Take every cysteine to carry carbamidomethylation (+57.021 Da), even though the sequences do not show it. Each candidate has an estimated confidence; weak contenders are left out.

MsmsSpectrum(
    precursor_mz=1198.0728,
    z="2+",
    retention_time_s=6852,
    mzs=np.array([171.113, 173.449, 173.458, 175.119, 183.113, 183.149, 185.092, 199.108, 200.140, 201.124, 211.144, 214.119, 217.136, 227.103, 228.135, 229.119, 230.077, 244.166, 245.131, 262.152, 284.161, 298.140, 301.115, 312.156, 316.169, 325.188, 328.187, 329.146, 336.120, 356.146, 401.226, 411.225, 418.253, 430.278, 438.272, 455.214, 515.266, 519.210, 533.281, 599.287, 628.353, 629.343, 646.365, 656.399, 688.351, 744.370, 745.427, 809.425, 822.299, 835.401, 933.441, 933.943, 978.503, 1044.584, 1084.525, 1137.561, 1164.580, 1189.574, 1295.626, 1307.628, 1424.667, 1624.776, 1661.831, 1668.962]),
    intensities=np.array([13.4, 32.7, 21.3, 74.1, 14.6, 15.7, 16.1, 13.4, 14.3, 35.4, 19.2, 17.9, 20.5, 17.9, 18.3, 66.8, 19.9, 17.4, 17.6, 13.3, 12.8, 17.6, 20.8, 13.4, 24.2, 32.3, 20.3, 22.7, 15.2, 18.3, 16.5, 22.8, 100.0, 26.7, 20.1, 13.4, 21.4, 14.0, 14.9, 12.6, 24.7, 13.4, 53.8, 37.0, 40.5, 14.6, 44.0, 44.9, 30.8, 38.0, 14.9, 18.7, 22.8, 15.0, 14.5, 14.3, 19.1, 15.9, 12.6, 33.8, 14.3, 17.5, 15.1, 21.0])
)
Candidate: VEVTTPEEYMGDIIGDLN[+0.9840]SRR
ID confidence: 0.90
Mass error: -2.6 ppm | Species: Fusobacterium nucleatum | Order not fixed by the main ion series: V1-E2, P6-D12, I13-D16, S19-R20
Ions assigned: 418.253 = y3, 175.119 = y1, 229.119 = b2, 646.365 = y5, 201.124 = a2, 628.353 = y5-H2O, 411.225 = b4-H2O, 515.266 = y4-H2O, 328.187 = b3, 933.943 = y16²⁺ iso1, 356.146 = internal-PEE, 401.226 = y3-NH3, 1189.574 = precursor-NH3²⁺, 1044.584 = y9, 933.441 = y16²⁺, 533.281 = y4, 744.370 = y6-NH3, 519.210 = internal-PEEY, 629.343 = y5-NH3

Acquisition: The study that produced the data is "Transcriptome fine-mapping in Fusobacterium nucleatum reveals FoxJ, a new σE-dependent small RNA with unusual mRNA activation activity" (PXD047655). Sample from Fusobacterium nucleatum subsp. nucleatum ATCC 23726. Sample conditions: strain: ATCC 23726; material: cells; genome: NZ_CP028109.1. Protease used: trypsin. Acquisition: HCD on Orbitrap Fusion.